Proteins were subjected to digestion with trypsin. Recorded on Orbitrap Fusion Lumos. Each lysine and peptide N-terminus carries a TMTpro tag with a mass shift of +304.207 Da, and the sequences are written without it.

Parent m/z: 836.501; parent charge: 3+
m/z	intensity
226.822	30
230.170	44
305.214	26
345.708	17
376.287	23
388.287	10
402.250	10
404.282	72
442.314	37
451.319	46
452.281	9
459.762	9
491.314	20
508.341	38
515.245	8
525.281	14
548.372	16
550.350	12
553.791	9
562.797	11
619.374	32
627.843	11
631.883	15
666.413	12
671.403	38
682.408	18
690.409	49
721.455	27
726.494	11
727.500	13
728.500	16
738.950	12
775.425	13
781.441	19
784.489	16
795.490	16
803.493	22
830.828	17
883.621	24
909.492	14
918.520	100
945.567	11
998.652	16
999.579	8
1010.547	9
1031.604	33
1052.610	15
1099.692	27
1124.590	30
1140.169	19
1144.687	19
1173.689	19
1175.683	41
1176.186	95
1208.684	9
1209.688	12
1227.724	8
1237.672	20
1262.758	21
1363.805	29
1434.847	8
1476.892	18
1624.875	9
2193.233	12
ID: VSQALDILTYTN[+0.9840]KK (firm)
PTMs: deamidation on N12 | Bond coverage: 13 of 13 | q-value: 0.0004
Ions assigned: 305.214 [whole tag] | 376.287 [a(1)] | 404.282 [b(1)] | 442.314 [y(2)++] | 451.319 [y(1)] | 491.314 [b(2)] | 550.350 [y(4)++] | 619.374 [b(3)] | 631.883 [y(5)++] | 682.408 [y(6)++] | 690.409 [b(4)] | 738.950 [y(7)++] | 795.490 [y(8)++] | 803.493 [b(5)] | 830.828 [precursor-NH3+++] | 883.621 [y(2)] | 918.520 [b(6)] | 998.652 [y(3)] | 1031.604 [b(7)] | 1052.610 [y(13)++] | 1099.692 [y(4)] | 1144.687 [b(8)] | 1227.724 [b(9)-H2O] | 1262.758 [y(5)] | 1363.805 [y(6)] | 1476.892 [y(7)] | 1624.875 [b(12)]